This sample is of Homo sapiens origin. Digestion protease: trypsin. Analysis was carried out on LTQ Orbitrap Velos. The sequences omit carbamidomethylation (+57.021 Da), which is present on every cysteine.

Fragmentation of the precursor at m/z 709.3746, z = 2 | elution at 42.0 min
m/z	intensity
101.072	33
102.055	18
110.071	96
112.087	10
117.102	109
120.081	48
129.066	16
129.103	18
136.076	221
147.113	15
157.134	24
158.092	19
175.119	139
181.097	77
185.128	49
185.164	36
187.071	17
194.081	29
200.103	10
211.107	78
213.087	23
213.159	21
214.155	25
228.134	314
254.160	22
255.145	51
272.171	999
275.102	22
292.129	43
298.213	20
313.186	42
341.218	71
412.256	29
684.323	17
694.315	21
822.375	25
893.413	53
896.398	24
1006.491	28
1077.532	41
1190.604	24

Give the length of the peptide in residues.
Number of residues: 13.

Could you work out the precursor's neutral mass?
1416.735 Da, obtained as 2 × (m/z − 1.00728).

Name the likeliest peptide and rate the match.
* VQIALAQYSGDPR, 0.99

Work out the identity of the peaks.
{"101.072": "immonium Q", "112.087": "immonium R-NH3", "136.076": "immonium Y", "157.134": "internal IA-CO", "158.092": "y1-NH3", "175.119": "y1", "185.128": "internal IA", "200.103": "internal AQ", "211.107": "b2-NH3", "213.087": "internal DP", "228.134": "b2", "254.160": "y2-H2O", "255.145": "y2-NH3", "272.171": "y2", "292.129": "internal QY", "298.213": "internal IAL", "313.186": "internal QIA", "341.218": "b3", "412.256": "b4", "694.315": "y6", "822.375": "y7", "893.413": "y8", "1006.491": "y9", "1077.532": "y10", "1190.604": "y11"}

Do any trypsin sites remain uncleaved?
No missed sites.

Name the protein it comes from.
Collagen alpha-1(XII) chain (COL12A1, Q99715), residues 1236 to 1248.